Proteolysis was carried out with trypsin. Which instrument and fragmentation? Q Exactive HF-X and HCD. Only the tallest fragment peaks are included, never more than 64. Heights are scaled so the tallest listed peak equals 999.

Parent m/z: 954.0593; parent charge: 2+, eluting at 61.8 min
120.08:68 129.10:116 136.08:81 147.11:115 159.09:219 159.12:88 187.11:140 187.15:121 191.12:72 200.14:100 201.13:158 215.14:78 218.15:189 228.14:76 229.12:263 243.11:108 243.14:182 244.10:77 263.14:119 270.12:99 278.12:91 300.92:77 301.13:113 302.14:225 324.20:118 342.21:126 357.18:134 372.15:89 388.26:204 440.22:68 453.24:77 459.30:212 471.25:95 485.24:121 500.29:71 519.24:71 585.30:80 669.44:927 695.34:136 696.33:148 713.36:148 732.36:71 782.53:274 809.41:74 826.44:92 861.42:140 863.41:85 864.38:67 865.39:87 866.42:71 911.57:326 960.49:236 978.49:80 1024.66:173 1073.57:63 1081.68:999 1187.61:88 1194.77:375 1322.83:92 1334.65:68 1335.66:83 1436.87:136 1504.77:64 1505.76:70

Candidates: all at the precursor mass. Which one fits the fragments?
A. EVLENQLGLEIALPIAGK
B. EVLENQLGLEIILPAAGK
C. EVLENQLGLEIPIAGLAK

The answer is C, EVLENQLGLEIPIAGLAK.

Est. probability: 0.99
Fragment ions:
mz,ion
129.10,y1-H2O+
147.11,y1+
200.14,y2-H2O+
201.13,a2+
215.14,int(LE-CO)
218.15,y2+
229.12,b2+
243.11,int(NQ)
243.14,int(LE)
244.10,int(EN)
324.20,b3-H2O+
342.21,b3+
357.18,int(LEN)
372.15,int(ENQ)
388.26,y4+
453.24,b4-H2O+
459.30,y5+
471.25,b4+
485.24,int(LENQ)
585.30,b5+
669.44,y7+
695.34,b6-H2O+
696.33,b6-NH3+
713.36,b6+
782.53,y8+
809.41,b7-NH3+
826.44,b7+
911.57,y9+
1024.66,y10+
1081.68,y11+
1194.77,y12+
1322.83,y13+
1436.87,y14+